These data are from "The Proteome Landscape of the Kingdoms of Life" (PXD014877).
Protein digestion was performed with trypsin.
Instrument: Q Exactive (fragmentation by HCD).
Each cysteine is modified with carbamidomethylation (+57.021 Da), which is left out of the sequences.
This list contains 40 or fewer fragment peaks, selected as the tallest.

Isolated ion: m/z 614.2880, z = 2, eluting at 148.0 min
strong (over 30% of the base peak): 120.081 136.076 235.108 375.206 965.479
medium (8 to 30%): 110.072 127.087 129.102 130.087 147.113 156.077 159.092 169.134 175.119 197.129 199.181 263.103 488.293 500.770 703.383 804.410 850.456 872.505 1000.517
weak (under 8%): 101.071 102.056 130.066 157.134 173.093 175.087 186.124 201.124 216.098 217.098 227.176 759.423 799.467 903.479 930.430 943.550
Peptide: DFDFSQLPMK, probability 99%
Mods: none | Formula: C56H82N12O17S | Precursor mass error: -2.2 ppm | Explained intensity: 54% | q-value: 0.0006
Ion assignments:
| m/z | ion |
|---|---|
| 147.113 | y1 |
| 375.206 | y3 |
| 488.293 | y4 |
| 703.383 | y6 |
| 850.456 | y7 |
| 965.479 | y8 |
| 263.103 | b2 |
| 129.102 | y1-H2O |
| 130.087 | y1-NH3 |
| 235.108 | a2 |
| 216.098 | internal SQ |
| 101.071 | immonium Q |
| 120.081 | immonium F |